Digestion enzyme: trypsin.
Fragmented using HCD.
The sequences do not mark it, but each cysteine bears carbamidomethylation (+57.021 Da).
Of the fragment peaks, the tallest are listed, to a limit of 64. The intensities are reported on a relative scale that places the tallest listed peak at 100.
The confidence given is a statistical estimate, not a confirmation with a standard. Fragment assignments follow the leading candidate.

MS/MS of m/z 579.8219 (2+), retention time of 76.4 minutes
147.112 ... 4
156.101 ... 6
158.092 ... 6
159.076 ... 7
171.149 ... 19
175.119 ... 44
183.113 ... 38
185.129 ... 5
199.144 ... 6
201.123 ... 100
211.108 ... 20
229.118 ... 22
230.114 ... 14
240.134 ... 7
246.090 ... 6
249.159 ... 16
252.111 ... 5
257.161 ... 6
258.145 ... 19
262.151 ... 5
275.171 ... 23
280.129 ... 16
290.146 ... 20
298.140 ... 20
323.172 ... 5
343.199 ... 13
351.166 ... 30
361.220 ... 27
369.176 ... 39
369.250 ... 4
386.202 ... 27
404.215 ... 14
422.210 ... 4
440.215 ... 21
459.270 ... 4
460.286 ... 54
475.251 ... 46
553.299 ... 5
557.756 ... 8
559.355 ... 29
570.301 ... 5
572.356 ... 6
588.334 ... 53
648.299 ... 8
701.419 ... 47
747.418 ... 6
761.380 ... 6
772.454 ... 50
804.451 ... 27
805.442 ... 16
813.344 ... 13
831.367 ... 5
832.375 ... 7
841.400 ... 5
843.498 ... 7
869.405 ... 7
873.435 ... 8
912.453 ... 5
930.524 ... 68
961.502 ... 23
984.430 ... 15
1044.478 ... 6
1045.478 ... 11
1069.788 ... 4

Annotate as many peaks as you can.
147.112 y1 | 275.171 y2 | 404.215 y3 | 475.251 y4 | 588.334 y5 | 701.419 y6 | 772.454 y7 | 843.498 y8 | 930.524 y9 | 229.118 b2 | 257.161 y2-H2O | 258.145 y2-NH3 | 386.202 y3-H2O | 211.108 b2-H2O | 298.140 b3-H2O | 369.176 b4-H2O | 440.215 b5-H2O | 553.299 b6-H2O | 201.123 a2 | 159.076 int(SA) | 185.129 int(AL) | 230.114 int(SAA) | 343.199 int(SAAL) | 369.250 int(AALL)

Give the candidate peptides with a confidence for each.
EVSAALLAEQK
Confidence: almost certain, 99%
Likely interfering peptide: YIGGHSDTVGGMVVVSR (3+), giving 175.119 y1 | 262.151 y2 | 361.220 y3 | 460.286 y4 | 559.355 y5 | 747.418 y7 | 831.367 b8 | 1044.478 b11